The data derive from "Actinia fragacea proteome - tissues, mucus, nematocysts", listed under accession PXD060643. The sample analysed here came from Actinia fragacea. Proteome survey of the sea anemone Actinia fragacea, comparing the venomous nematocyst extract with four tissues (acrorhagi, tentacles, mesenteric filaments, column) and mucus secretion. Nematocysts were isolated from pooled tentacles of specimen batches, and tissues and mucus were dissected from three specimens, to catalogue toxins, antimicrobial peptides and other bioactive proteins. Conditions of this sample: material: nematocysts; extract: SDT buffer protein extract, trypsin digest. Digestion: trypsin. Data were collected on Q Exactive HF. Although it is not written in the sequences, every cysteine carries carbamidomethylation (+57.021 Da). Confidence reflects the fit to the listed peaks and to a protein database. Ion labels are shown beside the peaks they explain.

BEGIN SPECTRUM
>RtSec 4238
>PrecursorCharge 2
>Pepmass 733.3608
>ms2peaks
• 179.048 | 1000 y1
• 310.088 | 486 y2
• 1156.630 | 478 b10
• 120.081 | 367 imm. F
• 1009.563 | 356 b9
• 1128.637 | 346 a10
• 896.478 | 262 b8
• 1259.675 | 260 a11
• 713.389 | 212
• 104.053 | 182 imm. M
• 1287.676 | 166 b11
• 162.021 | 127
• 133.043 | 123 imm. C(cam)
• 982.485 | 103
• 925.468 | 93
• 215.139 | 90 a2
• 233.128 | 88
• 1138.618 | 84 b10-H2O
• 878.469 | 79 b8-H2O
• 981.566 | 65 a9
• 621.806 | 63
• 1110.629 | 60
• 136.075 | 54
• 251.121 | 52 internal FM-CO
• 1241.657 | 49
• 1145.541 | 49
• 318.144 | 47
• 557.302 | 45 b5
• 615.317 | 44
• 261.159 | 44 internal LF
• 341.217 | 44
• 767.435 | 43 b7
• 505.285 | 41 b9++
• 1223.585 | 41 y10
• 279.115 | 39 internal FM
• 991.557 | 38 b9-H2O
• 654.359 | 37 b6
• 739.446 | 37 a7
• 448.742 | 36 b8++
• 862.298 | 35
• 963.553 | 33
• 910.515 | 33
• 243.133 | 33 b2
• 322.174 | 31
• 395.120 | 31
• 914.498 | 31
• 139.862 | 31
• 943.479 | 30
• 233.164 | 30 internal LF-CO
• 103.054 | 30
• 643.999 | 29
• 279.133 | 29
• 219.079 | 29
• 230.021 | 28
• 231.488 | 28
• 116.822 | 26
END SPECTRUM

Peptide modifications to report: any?
Nope.

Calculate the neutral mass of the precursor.
1464.707 Da; that is (m/z − 1.00728) times 2.

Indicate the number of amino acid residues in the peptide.
12 amino acid residues.

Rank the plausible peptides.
{"ELGTRPIELFMC": "high"}

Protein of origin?
small monomeric GTPase (LOC116296780, A0A6P8HWE6, Actinia tenebrosa), residues 162 to 173.

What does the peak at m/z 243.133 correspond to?
m/z 243.133 is due to b2, that is, the first 2 residues (EL), charge 1+.

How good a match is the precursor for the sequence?
Calculated m/z: 733.3625; error: -2.4 ppm.